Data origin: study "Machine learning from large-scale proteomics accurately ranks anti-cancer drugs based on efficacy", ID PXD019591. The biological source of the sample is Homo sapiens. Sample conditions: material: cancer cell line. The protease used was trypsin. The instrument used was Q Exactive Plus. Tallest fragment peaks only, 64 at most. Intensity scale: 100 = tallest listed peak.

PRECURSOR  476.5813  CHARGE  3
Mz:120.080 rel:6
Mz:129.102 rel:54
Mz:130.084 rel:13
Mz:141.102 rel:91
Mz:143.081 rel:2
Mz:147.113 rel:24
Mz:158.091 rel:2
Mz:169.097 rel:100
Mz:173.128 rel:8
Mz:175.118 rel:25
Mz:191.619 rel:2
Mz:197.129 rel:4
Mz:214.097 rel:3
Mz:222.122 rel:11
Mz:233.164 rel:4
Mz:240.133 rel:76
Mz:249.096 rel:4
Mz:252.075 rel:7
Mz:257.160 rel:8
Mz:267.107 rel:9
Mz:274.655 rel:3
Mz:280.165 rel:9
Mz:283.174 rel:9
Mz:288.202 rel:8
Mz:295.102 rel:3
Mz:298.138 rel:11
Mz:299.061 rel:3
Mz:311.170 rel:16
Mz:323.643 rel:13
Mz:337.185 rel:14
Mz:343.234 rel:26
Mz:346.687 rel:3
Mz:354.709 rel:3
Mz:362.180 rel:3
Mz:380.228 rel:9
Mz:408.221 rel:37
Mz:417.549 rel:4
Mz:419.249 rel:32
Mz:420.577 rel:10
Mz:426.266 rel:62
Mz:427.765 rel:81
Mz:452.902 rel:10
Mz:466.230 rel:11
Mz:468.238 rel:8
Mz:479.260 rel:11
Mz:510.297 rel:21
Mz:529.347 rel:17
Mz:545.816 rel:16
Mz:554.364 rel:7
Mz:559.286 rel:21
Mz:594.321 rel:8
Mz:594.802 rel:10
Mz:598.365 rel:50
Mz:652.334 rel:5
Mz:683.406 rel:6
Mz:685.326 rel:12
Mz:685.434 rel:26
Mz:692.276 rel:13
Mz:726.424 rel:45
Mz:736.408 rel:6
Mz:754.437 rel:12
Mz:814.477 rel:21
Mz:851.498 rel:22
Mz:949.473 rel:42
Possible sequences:
  APAAPAPAEKT(+79.97)PVK (near certain)
Modifications: phosphorylation on T11 | Explained intensity: 63% | Cleavages seen: 9 of 13 | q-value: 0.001 | Organism: Homo sapiens | Precursor neutral mass: 1426.722 Da | Stretches of unproven order: P7-E9, K10-T11, P12-V13
Ions assigned:
* 147.113 = y1
* 343.234 = y3
* 652.334 = y5
* 949.473 = y8
* 559.286 = y10^2
* 594.802 = y11^2
* 452.902 = y13^3
* 169.097 = b2
* 240.133 = b3
* 311.170 = b4
* 408.221 = b5
* 479.260 = b6
* 129.102 = y1-H2O
* 130.084 = y1-NH3
* 426.266 = y4-H3PO4
* 554.364 = y5-H3PO4
* 683.406 = y6-H3PO4
* 754.437 = y7-H3PO4
* 851.498 = y8-H3PO4
* 466.230 = y8-H2O^2
* 510.297 = y10-H3PO4^2
* 545.816 = y11-H3PO4^2
* 222.122 = b3-H2O
* 141.102 = a2
* 283.174 = a4
* 380.228 = a5
* 143.081 = internal-AA
* 197.129 = internal-PV
* 298.138 = internal-PAE
* 337.185 = internal-PAAP
* 594.321 = internal-PAPAEK